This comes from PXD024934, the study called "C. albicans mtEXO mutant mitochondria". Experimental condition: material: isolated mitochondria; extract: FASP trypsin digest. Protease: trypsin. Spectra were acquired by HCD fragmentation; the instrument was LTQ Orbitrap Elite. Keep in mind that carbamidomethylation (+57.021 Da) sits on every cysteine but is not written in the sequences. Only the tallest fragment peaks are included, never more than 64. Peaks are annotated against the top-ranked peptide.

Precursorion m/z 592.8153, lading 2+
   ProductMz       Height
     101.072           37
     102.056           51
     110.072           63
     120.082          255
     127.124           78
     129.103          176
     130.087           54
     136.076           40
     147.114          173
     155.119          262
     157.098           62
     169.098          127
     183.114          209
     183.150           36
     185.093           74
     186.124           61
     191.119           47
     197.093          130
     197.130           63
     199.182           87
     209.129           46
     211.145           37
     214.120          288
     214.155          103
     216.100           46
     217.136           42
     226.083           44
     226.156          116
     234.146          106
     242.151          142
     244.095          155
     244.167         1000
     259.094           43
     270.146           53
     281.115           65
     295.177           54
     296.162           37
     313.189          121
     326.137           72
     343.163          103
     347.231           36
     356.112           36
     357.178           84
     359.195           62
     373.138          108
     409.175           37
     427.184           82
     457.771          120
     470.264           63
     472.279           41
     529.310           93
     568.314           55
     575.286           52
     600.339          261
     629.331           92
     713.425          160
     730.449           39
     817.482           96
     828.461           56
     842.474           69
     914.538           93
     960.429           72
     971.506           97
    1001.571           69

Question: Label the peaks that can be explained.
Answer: [(147.114, "y1 +K"), (244.167, "y2 +P"), (359.195, "y3 +D"), (472.279, "y4 +L"), (600.339, "y6 +GA"), (713.425, "y7 +L"), (842.474, "y8 +E"), (971.506, "y9 +E"), (214.120, "b2 +VN"), (343.163, "b3 +E"), (129.103, "y1-H2O"), (130.087, "y1-NH3"), (226.156, "y2-H2O"), (197.093, "b2-NH3"), (326.137, "b3-NH3"), (186.124, "a2"), (242.151, "internal-LGA"), (357.178, "internal-GALD"), (373.138, "internal-NEE"), (102.056, "imm E")]

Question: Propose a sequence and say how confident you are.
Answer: VNEELGALDPK (near certain)

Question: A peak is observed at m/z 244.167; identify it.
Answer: Peak m/z 244.167 -> y2: the last 2 residues (PK), charge 1+.

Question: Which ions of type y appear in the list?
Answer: y1, y2, y3, y4, y6, y7, y8 and y9.

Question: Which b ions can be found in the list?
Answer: b2 and b3.

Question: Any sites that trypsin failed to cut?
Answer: There are none.